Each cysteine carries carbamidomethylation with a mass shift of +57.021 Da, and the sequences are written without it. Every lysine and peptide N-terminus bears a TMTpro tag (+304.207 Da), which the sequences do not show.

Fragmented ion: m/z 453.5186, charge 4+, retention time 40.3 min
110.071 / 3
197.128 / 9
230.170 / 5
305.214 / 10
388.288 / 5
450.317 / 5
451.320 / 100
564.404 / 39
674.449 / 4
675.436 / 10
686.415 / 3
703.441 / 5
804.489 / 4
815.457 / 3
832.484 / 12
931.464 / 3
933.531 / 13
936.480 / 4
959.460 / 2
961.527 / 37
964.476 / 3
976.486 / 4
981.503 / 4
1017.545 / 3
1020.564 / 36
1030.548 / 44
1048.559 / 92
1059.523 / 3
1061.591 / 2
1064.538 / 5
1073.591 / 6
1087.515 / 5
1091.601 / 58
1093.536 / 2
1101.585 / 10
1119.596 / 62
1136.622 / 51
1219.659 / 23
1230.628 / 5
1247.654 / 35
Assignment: RLEEESAQLK, confident, 99%
Chemical formula: C66[13C]14H137N17[15N]4O25 | Matched intensity: 81% | Bond coverage: 7 of 9 | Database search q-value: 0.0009 | Species: Rattus norvegicus | Observed mass: 1810.045 Da
Matched peaks: y1 (451.320) | b6 (1048.559) | b7 (1119.596) | a7 (1091.601) | b6-H2O (1030.548) | y2 (564.404) | b5 (961.527) | a6 (1020.564) | b8 (1247.654) | y8-H2O (1219.659) | a5 (933.531) | b4 (832.484) | b7-H2O (1101.585) | whole tag (305.214) | b3 (703.441) | b8-NH3 (1230.628) | y3-H2O (674.449) | a4 (804.489) | b4-NH3 (815.457) | b3-NH3 (686.415)

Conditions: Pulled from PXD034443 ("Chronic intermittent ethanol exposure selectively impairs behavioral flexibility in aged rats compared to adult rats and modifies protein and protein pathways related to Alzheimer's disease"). This one is from Rattus norvegicus. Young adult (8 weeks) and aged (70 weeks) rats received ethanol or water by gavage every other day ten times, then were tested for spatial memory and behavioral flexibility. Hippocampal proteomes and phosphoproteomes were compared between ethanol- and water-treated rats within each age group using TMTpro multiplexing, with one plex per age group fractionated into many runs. Sample details: material: hippocampus; time: young adult (8 weeks old at start); tmt mix: ethanol gavage and water gavage rats; fraction: 20. The protein sample was treated with trypsin for digestion. Run on Q Exactive HF.